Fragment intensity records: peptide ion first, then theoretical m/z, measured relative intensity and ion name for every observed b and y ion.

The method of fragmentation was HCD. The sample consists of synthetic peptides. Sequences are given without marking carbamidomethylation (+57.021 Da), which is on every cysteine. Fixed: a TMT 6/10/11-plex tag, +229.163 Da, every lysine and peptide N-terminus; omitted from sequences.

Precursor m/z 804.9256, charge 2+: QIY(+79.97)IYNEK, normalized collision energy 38
358.229	100.0 [b1]
376.276	43.0 [y1]
471.313	41.0 [b2]
505.318	20.0 [y2]
619.361	25.0 [y3]
714.343	34.0 [b3]
782.425	32.0 [y4]
827.427	17.0 [b4]
895.509	13.0 [y5]
990.490	7.0 [b5]
1104.533	7.0 [b6]
1138.538	8.0 [y6]
1233.575	5.0 [b7]
1251.622	7.0 [y7]

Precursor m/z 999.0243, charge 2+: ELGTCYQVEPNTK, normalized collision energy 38
359.213	46.0 [b1]
376.276	28.0 [y1]
472.297	21.0 [b2]
477.323	17.0 [y2]
529.318	17.0 [b3]
591.366	5.0 [y3]
630.366	13.0 [b4]
688.419	100.0 [y4]
790.397	21.0 [b5]
817.462	20.0 [y5]
916.530	11.0 [y6]
953.460	16.0 [b6]
1044.589	5.0 [y7]
1081.519	29.0 [b7]
1180.587	12.0 [b8]
1309.630	15.0 [b9]
1367.683	3.0 [y9]

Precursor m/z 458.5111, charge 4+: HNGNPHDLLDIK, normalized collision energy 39
184.118	4.0 [b1^2+]
241.140	7.0 [b2^2+]
269.650	7.0 [b3^2+]
296.154	5.0 [b6^3+]
326.672	24.0 [b4^2+]
334.497	30.0 [b7^3+]
367.229	13.0 [b1]
372.191	1.0 [b8^3+]
375.198	9.0 [b5^2+]
376.276	100.0 [y1]
443.728	10.0 [b6^2+]
481.272	2.0 [b2]
489.360	30.0 [y2]
501.241	78.0 [b7^2+]
538.294	4.0 [b3]
557.783	12.0 [b8^2+]
604.387	26.0 [y3]
614.325	1.0 [b9^2+]
652.336	47.0 [b4]
671.839	6.0 [b10^2+]
717.471	4.0 [y4]
749.389	2.0 [b5]

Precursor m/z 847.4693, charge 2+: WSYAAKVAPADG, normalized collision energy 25
359.156	14.0 [y4]
416.250	9.0 [b1]
430.193	6.0 [y5]
503.282	4.0 [b2]
583.342	9.0 [b6^2+]
632.876	26.0 [b7^2+]
666.345	3.0 [b3]
668.395	88.0 [b8^2+]
716.921	3.0 [b9^2+]
737.382	3.0 [b4]
752.440	14.0 [b10^2+]
808.419	3.0 [b5]
809.953	100.0 [b11^2+]
886.520	3.0 [y7]
957.557	3.0 [y8]
1028.594	3.0 [y9]
1165.677	2.0 [b6]
1191.657	2.0 [y10]
1264.745	3.0 [b7]
1278.689	5.0 [y11]
1335.782	7.0 [b8]

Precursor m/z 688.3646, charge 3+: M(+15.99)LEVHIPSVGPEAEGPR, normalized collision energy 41
175.119	13.0 [y1]
272.172	6.0 [y2]
329.193	52.0 [y3]
377.206	14.0 [b1]
378.188	3.0 [y7^2+]
428.233	17.0 [b5^2+]
458.236	5.0 [y4]
490.290	17.0 [b2]
529.273	27.0 [y5]
619.332	100.0 [b3]
658.315	4.0 [y6]
718.401	99.0 [b4]
755.368	17.0 [y7]
812.390	38.0 [y8]
855.460	11.0 [b5]
911.458	14.0 [y9]
998.490	19.0 [y10]
1095.543	76.0 [y11]
1208.627	3.0 [y12]